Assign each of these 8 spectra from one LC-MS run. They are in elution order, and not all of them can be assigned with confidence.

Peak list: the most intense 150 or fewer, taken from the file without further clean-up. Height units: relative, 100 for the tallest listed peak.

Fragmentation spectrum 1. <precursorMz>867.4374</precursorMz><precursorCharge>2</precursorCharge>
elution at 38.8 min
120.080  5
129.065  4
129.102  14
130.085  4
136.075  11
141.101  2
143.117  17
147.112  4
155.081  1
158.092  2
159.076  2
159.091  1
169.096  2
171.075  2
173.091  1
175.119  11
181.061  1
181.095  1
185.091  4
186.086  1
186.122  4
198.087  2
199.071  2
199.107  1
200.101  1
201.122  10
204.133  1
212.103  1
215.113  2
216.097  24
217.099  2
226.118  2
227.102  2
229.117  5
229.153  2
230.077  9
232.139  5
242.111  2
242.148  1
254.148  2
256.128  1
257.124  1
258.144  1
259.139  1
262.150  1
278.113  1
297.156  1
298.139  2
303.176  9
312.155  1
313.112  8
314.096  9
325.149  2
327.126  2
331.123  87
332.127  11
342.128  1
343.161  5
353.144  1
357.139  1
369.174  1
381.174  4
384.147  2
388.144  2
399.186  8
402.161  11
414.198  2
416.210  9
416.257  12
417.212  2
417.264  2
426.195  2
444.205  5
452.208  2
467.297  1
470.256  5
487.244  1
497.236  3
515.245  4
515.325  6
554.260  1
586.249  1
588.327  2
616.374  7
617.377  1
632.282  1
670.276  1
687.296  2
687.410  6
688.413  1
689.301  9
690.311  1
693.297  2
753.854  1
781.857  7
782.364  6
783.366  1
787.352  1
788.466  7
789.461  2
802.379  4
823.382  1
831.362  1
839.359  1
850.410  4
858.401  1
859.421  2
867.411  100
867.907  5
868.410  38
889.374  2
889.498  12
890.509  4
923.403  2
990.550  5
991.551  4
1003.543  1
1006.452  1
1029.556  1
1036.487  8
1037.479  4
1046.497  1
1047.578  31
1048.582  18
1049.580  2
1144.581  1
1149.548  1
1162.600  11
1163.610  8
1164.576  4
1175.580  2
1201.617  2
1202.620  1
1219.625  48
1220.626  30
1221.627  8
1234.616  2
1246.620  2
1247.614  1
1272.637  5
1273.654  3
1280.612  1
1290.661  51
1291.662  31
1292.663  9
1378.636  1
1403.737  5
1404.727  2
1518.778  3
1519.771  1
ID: unknown

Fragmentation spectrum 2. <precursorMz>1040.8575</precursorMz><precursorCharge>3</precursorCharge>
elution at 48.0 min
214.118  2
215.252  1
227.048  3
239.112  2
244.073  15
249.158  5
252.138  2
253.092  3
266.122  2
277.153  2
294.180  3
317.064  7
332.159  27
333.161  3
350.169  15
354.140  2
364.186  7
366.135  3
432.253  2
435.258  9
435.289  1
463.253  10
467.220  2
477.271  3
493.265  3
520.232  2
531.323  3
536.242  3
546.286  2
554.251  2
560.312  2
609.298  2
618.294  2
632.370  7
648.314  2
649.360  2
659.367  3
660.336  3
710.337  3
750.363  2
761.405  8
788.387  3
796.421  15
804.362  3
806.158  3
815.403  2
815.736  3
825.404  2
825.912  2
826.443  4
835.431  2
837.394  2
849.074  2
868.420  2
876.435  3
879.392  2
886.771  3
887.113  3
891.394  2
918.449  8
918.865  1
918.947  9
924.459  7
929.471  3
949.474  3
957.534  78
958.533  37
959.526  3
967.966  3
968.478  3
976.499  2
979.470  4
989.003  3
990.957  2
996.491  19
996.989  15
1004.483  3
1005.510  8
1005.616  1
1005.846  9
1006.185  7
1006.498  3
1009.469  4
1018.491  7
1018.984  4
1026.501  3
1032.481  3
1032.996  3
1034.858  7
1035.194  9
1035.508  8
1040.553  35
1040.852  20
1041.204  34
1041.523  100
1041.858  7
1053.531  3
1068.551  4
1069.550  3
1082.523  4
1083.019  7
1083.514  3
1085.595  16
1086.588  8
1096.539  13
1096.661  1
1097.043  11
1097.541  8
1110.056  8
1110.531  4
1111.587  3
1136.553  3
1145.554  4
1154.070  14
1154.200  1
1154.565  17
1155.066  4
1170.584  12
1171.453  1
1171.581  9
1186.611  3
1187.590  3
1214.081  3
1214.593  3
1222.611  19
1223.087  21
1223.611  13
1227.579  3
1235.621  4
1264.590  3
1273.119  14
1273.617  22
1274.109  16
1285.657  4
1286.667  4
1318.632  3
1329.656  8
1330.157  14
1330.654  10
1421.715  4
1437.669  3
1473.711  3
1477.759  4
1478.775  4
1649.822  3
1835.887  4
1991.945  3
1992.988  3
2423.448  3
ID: VSYILTHDSIGVGEDGPTH(cam)QPVETVSGLR (0.45); VSYILTHDSIGVGED(cam)GPTHQPVETVSGLR (0.30); none of these (0.25)
Peak assignments (first sequence): {"214.118": "GVG internal", "239.112": "TH internal", "249.158": "YI-CO internal", "253.092": "HD internal", "277.153": "YI internal", "332.159": "b3-H2O+", "333.161": "b3-H2O+ iso1", "350.169": "b3+", "354.140": "THD internal", "364.186": "SYI internal", "432.253": "y4+", "435.258": "a4+", "463.253": "b4+", "477.271": "SYIL internal", "531.323": "y5+", "618.294": "PTH(cam)QP internal", "632.370": "y6+", "659.367": "b6-H2O+", "761.405": "y7+", "796.421": "b7-H2O+", "825.404": "y15++", "825.912": "y15++ iso1", "918.449": "y17++", "918.947": "y17++ iso1", "929.471": "b8+", "957.534": "y9+", "958.533": "y9+ iso1", "967.966": "y18++", "996.491": "y19++", "996.989": "y19++ iso1", "1009.469": "b19-H2O++", "1018.491": "b19++", "1018.984": "b19++ iso1", "1034.858": "precursor-H2O+++", "1035.194": "precursor-H2O+++ iso1", "1040.852": "precursor+++", "1068.551": "y10-NH3+", "1069.550": "y10-NH3+ iso1", "1082.523": "b20++", "1083.019": "b20++ iso1", "1083.514": "b20++ iso2", "1085.595": "y10+", "1096.539": "y21++", "1097.043": "y21++ iso1", "1097.541": "y21++ iso2", "1111.587": "b10-H2O+", "1145.554": "y22-NH3++", "1154.070": "y22++", "1154.565": "y22++ iso1", "1155.066": "y22++ iso2", "1186.611": "b11+", "1214.081": "y23-NH3++", "1214.593": "y23-NH3++ iso1", "1222.611": "y23++", "1264.590": "y24-NH3++", "1273.119": "y24++", "1273.617": "y24++ iso1", "1274.109": "y24++ iso2", "1285.657": "b12+", "1286.667": "b12+ iso1", "1329.656": "y25++", "1330.157": "y25++ iso1", "1330.654": "y25++ iso2", "1473.711": "b28++", "1477.759": "y13+", "1649.822": "y15+", "1835.887": "y17+", "1991.945": "y19+"}

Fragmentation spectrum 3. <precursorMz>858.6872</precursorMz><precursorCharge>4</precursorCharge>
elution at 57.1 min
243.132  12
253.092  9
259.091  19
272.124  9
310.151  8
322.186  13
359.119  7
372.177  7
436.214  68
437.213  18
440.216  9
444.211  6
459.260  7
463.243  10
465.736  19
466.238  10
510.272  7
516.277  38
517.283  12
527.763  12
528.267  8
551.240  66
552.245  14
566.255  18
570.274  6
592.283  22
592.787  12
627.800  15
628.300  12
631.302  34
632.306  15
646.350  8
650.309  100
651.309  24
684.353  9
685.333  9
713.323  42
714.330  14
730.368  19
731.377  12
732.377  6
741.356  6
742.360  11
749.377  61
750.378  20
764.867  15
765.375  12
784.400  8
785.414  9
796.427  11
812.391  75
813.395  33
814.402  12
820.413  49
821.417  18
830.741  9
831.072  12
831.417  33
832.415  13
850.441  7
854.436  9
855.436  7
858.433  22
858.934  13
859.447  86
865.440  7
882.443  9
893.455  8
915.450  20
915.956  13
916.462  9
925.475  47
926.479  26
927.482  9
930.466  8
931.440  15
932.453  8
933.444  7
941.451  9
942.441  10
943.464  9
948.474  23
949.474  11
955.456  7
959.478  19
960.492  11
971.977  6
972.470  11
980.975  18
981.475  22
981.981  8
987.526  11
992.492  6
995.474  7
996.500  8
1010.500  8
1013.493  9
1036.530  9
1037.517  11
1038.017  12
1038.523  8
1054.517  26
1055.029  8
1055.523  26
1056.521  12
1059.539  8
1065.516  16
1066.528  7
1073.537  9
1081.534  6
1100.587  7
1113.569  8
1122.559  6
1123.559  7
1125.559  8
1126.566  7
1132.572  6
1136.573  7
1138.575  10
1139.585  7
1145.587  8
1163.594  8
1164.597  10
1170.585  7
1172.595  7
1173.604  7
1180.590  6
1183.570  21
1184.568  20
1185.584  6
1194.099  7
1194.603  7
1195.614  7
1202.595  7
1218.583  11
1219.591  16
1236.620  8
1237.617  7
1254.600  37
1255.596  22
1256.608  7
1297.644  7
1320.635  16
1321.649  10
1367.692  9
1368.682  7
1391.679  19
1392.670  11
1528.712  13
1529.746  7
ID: VINDEFGLKEGLM(ox)TTVHAVTATQQTVDGPSQK isolated at M+1 (0.80); VINDEFGLKEGLMTTVH(ox)AVTATQQTVDGPSQK isolated at M+1 (0.10)
Peak assignments (first sequence): {"459.260": "y4+", "516.277": "y5+", "517.283": "y5+ iso1", "631.302": "y6+", "632.306": "y6+ iso1", "730.368": "y7+", "731.377": "y7+ iso1", "732.377": "y7+ iso2", "831.417": "y8+", "832.415": "y8+ iso1", "858.433": "precursor++++", "882.443": "b16++", "925.475": "y18-H2O++", "941.451": "y9-H2O+", "942.441": "y9-NH3+", "959.478": "y9+", "972.470": "b27+++", "1073.537": "y30+++", "1113.569": "b21-NH3++", "1145.587": "b10+", "1163.594": "b22-H2O++", "1170.585": "y11-H2O+", "1172.595": "b22++", "1202.595": "b11+", "1236.620": "b23++", "1391.679": "b26-H2O++"}

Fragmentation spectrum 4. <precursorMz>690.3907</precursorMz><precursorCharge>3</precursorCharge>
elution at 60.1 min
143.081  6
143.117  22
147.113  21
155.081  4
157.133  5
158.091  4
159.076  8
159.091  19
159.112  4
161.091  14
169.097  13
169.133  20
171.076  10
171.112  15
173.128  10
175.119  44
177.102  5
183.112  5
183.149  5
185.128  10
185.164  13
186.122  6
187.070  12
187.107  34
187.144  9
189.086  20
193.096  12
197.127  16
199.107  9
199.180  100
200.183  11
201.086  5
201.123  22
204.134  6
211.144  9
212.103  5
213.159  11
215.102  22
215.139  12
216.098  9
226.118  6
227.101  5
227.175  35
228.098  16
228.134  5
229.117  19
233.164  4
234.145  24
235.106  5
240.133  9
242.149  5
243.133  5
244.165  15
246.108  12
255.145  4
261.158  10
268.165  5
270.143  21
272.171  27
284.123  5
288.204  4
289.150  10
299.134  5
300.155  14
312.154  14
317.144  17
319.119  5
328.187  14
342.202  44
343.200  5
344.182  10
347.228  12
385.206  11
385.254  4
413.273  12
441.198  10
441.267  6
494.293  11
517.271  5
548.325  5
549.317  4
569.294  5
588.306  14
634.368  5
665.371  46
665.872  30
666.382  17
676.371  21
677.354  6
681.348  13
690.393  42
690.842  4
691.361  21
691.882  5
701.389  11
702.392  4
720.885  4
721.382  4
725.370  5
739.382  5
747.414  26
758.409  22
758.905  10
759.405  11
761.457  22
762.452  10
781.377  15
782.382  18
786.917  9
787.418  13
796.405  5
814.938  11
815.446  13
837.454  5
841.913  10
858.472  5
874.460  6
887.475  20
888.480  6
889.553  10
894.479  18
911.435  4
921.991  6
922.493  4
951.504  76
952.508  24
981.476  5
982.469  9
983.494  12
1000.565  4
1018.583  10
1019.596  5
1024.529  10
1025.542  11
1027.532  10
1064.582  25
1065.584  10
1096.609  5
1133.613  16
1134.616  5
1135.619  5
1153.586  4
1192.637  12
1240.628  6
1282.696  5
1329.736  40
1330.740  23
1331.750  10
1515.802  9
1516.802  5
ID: IIN(deam)VIGEPVDEKGPIFLSK (0.99)
Mods: deamidation on N3
Intensity explained: 35%
Peak assignments: {"147.113": "y1+", "199.180": "a2+", "200.183": "a2+ iso1", "227.175": "b2+", "234.145": "y2+", "268.165": "GPI internal", "284.123": "GEP internal", "300.155": "IGE internal", "312.154": "PVD internal", "328.187": "IN(deam)V internal", "342.202": "b3+", "347.228": "y3+", "385.206": "N(deam)VIG internal", "413.273": "a4+", "441.198": "EPVD internal", "441.267": "b4+", "494.293": "y4+", "569.294": "PVDEK internal", "665.371": "y12++", "665.872": "y12++ iso1", "720.885": "y13-H2O++", "721.382": "y13-H2O++ iso1", "758.409": "y14++", "758.905": "y14++ iso1", "759.405": "y14++ iso2", "761.457": "y7+", "814.938": "y15++", "815.446": "y15++ iso1", "837.454": "b8+", "889.553": "y8+", "921.991": "y17++", "922.493": "y17++ iso1", "1000.565": "y9-H2O+", "1018.583": "y9+", "1133.613": "y10+", "1134.616": "y10+ iso1", "1135.619": "y10+ iso2", "1329.736": "y12+", "1330.740": "y12+ iso1", "1331.750": "y12+ iso2", "1515.802": "y14+", "1516.802": "y14+ iso1"}

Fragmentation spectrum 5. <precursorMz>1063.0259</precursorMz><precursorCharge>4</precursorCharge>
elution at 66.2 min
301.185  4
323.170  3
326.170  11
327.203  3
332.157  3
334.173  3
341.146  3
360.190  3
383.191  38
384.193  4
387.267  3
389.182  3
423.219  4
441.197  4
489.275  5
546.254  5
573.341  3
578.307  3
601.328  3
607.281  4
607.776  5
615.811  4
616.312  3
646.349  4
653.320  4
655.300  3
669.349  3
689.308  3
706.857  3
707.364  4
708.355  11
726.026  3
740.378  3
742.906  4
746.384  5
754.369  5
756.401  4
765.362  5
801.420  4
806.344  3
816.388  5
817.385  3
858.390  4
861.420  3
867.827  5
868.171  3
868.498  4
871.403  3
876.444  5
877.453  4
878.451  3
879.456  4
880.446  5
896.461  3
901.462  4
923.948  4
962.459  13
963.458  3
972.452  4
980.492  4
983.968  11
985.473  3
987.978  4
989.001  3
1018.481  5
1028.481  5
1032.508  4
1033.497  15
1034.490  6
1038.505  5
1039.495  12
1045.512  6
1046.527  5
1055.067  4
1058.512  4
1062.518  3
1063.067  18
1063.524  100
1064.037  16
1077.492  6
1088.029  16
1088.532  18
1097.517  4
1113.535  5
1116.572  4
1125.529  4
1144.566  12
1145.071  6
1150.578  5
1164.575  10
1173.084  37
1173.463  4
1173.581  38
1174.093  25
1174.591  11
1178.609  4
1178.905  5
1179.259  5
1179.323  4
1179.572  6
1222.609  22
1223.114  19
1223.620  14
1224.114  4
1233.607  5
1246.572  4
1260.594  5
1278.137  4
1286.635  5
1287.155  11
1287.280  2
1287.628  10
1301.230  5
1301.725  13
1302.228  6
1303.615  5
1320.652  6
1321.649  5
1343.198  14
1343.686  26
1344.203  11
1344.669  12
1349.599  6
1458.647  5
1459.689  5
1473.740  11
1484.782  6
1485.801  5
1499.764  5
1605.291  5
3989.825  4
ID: GIYPAVDPLDSTSTM(ox)LQVGIVTEEH(cam)YATAENVKETLQR (0.15); GIYPAVDPLDSTSTM(ox)LQVGIVTEEHYATAE(cam)NVKETLQR (0.05); GIYPAVDPLDSTSTM(ox)LQVGIVTEE(cam)HYATAENVKETLQR (0.05); GIYPAVDPLDSTSTM(ox)LQVGIVTE(cam)EHYATAENVKETLQR (0.05); none of these (0.70)
Peak assignments (first sequence): {"326.170": "DPL internal", "332.157": "YPA internal", "334.173": "b3+", "383.191": "PAVD internal", "384.193": "PAVD internal iso1", "389.182": "M(ox)LQ internal", "441.197": "DPLD internal", "601.328": "b6+", "646.349": "y5+", "987.978": "y16++", "1038.505": "y17++", "1058.512": "precursor-H2O++++", "1088.029": "y18++", "1088.532": "y18++ iso1", "1116.572": "y9+", "1144.566": "y19++", "1145.071": "y19++ iso1", "1164.575": "y20-NH3++", "1173.084": "y20++", "1173.581": "y20++ iso1", "1174.093": "y20++ iso2", "1174.591": "y20++ iso3", "1178.609": "y31+++", "1222.609": "y21++", "1223.114": "y21++ iso1", "1223.620": "y21++ iso2", "1224.114": "y21++ iso3", "1278.137": "y22-NH3++", "1286.635": "y22++", "1343.198": "y23++"}

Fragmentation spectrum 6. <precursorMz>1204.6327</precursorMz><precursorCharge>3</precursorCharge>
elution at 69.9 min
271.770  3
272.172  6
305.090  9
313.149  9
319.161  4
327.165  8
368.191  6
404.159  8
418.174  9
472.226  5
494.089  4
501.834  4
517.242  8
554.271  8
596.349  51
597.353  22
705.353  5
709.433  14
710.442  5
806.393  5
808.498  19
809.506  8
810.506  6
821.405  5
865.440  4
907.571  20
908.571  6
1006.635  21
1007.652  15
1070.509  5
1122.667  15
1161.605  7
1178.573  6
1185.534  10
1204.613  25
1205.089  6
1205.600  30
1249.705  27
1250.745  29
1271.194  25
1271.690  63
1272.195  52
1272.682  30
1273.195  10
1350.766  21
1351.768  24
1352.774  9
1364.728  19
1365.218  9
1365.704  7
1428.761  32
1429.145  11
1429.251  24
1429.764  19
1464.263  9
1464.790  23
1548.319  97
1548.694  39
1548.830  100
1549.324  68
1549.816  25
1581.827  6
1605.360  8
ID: VSGC(cam)LPAAGAWPPRGN(deam)EGLGEALTGADVVVIPAGVPR (0.70); none of these (0.30)
Peak assignments: {"272.172": "y2+", "305.090": "SGC(cam) internal", "368.191": "PAAGA internal", "404.159": "b4+", "418.174": "SGC(cam)L internal", "517.242": "b5+", "554.271": "PAAGAW internal", "596.349": "y6+", "597.353": "y6+ iso1", "709.433": "y7+", "710.442": "y7+ iso1", "808.498": "y8+", "809.506": "y8+ iso1", "810.506": "y8+ iso2", "907.571": "y9+", "908.571": "y9+ iso1", "1006.635": "y10+", "1070.509": "b11+", "1249.705": "y13+", "1271.690": "y26++", "1272.195": "y26++ iso1", "1350.766": "y14+", "1351.768": "y14+ iso1", "1352.774": "y14+ iso2", "1364.728": "y27++", "1428.761": "y29++", "1429.251": "y29++ iso1", "1429.764": "y29++ iso2", "1464.263": "y30++", "1548.319": "y32++", "1548.830": "y32++ iso1", "1549.324": "y32++ iso2", "1549.816": "y32++ iso3"}

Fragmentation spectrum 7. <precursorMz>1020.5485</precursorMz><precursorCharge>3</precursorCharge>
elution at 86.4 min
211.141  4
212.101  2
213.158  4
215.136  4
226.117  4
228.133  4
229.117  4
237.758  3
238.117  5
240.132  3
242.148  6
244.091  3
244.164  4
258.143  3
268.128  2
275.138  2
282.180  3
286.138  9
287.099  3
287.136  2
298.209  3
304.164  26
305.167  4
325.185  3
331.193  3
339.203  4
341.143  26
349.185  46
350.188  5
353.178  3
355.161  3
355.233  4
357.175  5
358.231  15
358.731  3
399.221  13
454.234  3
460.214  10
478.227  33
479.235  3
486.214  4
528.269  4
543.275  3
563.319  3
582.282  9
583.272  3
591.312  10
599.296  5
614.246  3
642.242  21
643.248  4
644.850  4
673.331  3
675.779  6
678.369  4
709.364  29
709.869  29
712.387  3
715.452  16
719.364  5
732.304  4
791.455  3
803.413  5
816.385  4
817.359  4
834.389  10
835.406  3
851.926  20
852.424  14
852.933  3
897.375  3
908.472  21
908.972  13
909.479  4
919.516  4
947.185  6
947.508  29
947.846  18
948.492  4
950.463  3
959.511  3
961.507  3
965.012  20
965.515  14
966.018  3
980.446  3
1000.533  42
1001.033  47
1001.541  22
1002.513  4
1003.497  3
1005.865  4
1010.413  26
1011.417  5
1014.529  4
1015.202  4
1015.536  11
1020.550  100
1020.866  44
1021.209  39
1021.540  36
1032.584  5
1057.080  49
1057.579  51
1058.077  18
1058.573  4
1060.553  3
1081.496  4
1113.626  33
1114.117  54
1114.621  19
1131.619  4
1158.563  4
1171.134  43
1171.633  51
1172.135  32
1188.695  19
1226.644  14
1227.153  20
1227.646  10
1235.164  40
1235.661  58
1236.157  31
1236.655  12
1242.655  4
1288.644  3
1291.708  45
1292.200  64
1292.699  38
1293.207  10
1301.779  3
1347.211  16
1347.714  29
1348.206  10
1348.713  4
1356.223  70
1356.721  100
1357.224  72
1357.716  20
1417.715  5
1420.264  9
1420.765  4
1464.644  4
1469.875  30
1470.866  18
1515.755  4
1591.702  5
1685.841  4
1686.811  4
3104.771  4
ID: (cam)-YKELQDIIAILGIDELSEEDRLTVAR (0.85); none of these (0.15)
Mods: carbamidomethylation on the N-terminus
Intensity explained: 71%
Peak assignments: {"215.136": "LT internal", "229.117": "DI internal", "240.132": "KE-H2O internal", "242.148": "LQ internal", "244.091": "QD internal", "258.143": "KE internal", "286.138": "GID internal", "298.209": "IIA internal", "349.185": "b2+", "350.188": "b2+ iso1", "355.233": "AILG internal", "357.175": "LQD internal", "358.231": "y6++", "358.731": "y6++ iso1", "399.221": "LGID internal", "460.214": "b3-H2O+", "478.227": "b3+", "486.214": "ELQD internal", "563.319": "a4+", "591.312": "b4+", "644.850": "y11++", "709.364": "y12++", "709.869": "y12++ iso1", "715.452": "y6+", "719.364": "b5+", "816.385": "b6-H2O+", "817.359": "b6-NH3+", "834.389": "b6+", "851.926": "y15++", "852.424": "y15++ iso1", "908.472": "y16++", "908.972": "y16++ iso1", "909.479": "y16++ iso2", "947.185": "y25+++", "959.511": "y8+", "965.012": "y17++", "965.515": "y17++ iso1", "966.018": "y17++ iso2", "1000.533": "y18++", "1001.033": "y18++ iso1", "1001.541": "y18++ iso2", "1014.529": "precursor-H2O+++", "1057.080": "y19++", "1057.579": "y19++ iso1", "1058.077": "y19++ iso2", "1058.573": "y19++ iso3", "1060.553": "b8+", "1113.626": "y20++", "1114.117": "y20++ iso1", "1114.621": "y20++ iso2", "1131.619": "b9+", "1158.563": "y10-NH3+", "1171.134": "y21++", "1171.633": "y21++ iso1", "1172.135": "y21++ iso2", "1226.644": "y22-NH3++", "1227.153": "y22-NH3++ iso1", "1227.646": "y22-NH3++ iso2", "1235.164": "y22++", "1235.661": "y22++ iso1", "1236.157": "y22++ iso2", "1236.655": "y22++ iso3", "1291.708": "y23++", "1292.200": "y23++ iso1", "1292.699": "y23++ iso2", "1293.207": "y23++ iso3", "1347.211": "y24-H2O++", "1347.714": "y24-NH3++", "1348.206": "y24-NH3++ iso1", "1348.713": "y24-NH3++ iso2", "1356.223": "y24++", "1356.721": "y24++ iso1", "1357.224": "y24++ iso2", "1357.716": "y24++ iso3", "1417.715": "y12+", "1420.264": "y25++", "1420.765": "y25++ iso1", "1515.755": "y13-NH3+", "1685.841": "y15-NH3+"}

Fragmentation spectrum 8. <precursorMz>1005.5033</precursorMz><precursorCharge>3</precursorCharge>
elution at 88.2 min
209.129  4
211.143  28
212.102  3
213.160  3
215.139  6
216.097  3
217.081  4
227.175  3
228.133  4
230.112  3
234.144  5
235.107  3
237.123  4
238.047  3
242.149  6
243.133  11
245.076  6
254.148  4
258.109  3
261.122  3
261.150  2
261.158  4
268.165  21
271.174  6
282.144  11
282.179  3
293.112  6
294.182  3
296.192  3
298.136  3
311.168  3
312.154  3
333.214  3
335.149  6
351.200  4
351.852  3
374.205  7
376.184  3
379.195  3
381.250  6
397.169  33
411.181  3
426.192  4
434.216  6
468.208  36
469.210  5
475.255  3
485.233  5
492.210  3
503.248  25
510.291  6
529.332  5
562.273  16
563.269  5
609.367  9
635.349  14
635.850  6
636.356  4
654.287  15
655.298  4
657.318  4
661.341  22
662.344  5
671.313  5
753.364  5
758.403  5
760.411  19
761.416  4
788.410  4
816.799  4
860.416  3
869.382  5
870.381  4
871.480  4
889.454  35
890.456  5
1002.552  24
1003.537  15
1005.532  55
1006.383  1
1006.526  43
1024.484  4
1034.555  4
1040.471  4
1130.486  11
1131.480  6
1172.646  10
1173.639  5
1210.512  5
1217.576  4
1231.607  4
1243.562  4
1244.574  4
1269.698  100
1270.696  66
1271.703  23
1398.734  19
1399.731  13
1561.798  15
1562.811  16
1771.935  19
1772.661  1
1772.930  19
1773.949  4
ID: QID(cam)AWNTDELPIYEPGLLEVVQVC(cam)R (0.60); (cam)-QIDAWNTDELPIYEPGLLEVVQVC(cam)R (0.15); none of these (0.25)
Peak assignments (first sequence): {"211.143": "LP internal", "215.139": "EL-CO internal", "216.097": "NT internal", "217.081": "TD internal", "227.175": "LL internal", "228.133": "VQ internal", "242.149": "b2+", "243.133": "EL internal", "245.076": "DE internal", "268.165": "PGL internal", "293.112": "YE internal", "335.149": "y2+", "374.205": "PIY internal", "381.250": "PGLL internal", "397.169": "b3-NH3+", "434.216": "y3+", "468.208": "b4-NH3+", "469.210": "b4-NH3+ iso1", "485.233": "b4+", "503.248": "PIYE internal", "510.291": "PGLLE internal", "562.273": "y4+", "635.349": "y11++", "635.850": "y11++ iso1", "636.356": "y11++ iso2", "654.287": "b5-NH3+", "657.318": "PIYEPG internal", "661.341": "y5+", "662.344": "y5+ iso1", "671.313": "b5+", "760.411": "y6+", "761.416": "y6+ iso1", "869.382": "b7-NH3+", "870.381": "b7-NH3+ iso1", "889.454": "y7+", "890.456": "y7+ iso1", "1130.486": "b9+", "1131.480": "b9+ iso1", "1172.646": "y10+", "1243.562": "b10+", "1244.574": "b10+ iso1", "1269.698": "y11+", "1270.696": "y11+ iso1", "1271.703": "y11+ iso2", "1398.734": "y12+", "1399.731": "y12+ iso1", "1561.798": "y13+", "1562.811": "y13+ iso1", "1771.935": "y15+", "1772.930": "y15+ iso1"}

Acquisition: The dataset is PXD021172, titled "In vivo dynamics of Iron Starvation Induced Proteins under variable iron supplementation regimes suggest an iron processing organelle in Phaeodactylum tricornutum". Species: Phaeodactylum tricornutum. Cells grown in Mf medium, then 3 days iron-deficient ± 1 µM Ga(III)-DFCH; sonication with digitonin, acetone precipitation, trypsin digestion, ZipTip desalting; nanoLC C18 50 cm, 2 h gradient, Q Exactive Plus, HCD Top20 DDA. Recorded for this sample: material: cells. Peptides were generated by digestion with trypsin. The instrument used was Q Exactive Plus.